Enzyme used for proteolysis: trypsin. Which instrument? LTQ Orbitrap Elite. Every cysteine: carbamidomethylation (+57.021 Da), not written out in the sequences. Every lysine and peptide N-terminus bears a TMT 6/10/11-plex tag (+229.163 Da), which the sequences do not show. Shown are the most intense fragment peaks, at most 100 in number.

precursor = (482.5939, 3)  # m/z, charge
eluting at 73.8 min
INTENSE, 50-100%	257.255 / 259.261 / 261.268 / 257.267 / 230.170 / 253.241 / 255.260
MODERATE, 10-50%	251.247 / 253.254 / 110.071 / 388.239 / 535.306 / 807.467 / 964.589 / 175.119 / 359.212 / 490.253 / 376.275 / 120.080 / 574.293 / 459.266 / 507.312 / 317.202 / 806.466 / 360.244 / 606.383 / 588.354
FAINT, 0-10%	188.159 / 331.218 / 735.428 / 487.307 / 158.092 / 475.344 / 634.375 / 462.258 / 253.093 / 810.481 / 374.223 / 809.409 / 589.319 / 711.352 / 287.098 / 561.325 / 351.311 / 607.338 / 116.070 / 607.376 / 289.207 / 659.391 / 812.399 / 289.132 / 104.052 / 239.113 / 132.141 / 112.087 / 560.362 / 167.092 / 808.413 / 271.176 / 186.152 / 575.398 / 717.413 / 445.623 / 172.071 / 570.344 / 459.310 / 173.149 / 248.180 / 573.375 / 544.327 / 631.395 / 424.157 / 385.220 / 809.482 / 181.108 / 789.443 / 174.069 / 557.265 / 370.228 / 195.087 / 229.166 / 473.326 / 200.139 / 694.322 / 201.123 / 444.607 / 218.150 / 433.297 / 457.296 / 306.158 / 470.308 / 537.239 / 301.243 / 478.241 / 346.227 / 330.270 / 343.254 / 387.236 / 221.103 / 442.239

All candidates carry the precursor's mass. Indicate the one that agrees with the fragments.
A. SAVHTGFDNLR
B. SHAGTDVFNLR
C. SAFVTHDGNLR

Result: C, SAFVTHDGNLR.

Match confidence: 0.99
Ion assignments:
110.071: Imm-H
112.087: Imm-R-NH3
120.080: Imm-F
158.092: y1-NH3
175.119: y1
230.170: intact tag
271.176: y2-NH3
287.098: int DGN
289.207: a1
317.202: b1
360.244: a2
370.228: b2-H2O
385.220: y3-NH3
388.239: b2
424.157: int HDGN
442.239: y4-NH3
459.266: y4
507.312: a3
535.306: b3
557.265: y5-NH3
574.293: y5
606.383: a4
634.375: b4
694.322: y6-NH3
711.352: y6
717.413: b5-H2O
735.428: b5
812.399: y7